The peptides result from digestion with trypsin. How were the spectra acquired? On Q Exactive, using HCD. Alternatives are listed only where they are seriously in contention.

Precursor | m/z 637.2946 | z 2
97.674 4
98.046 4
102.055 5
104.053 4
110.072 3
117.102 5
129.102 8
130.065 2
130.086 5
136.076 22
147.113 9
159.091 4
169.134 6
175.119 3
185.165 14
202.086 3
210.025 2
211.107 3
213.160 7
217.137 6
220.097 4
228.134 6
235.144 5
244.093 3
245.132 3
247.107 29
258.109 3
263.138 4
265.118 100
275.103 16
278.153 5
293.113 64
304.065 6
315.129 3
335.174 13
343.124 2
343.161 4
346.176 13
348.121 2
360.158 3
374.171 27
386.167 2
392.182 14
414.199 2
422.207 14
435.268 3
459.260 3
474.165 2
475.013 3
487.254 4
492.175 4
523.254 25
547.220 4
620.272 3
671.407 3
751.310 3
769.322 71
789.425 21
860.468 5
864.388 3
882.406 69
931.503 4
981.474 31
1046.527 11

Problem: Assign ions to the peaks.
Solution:
mz,ion
265.118,a2
769.322,y7
882.406,y8
293.113,b2
981.474,y9
374.171,b3-H2O
523.254,y5
136.076,imm Y
275.103,b2-H2O
422.207,y4
392.182,b3
185.165,internal-VL-CO
335.174,y3
147.113,y1
129.102,y1-H2O
213.160,internal-VL
217.137,internal-LM-CO
278.153,y2
235.144,internal-YV-CO
102.055,a1
130.086,y1-NH3
104.053,imm M
487.254,b4-H2O
263.138,internal-YV
360.158,internal-LMD
864.388,y8-H2O
751.310,y7-H2O
245.132,internal-LM
620.272,y6-H2O
348.121,internal-MDT

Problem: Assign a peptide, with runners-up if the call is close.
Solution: EYVLMDTSGMK, 99%

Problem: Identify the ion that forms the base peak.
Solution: m/z: 265.118 | Ion: a2 | Description: the first 2 residues (EY), charge 1+, minus CO

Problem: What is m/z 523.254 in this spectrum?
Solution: mz=523.254; ion=y5; description=the last 5 residues (TSGMK), charge 1+

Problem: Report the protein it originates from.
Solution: Uncharacterized protein (LtaPh_3549900, A0A640KU21, Leishmania tarentolae), residues 160 to 170.

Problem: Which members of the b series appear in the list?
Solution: b2 and b3.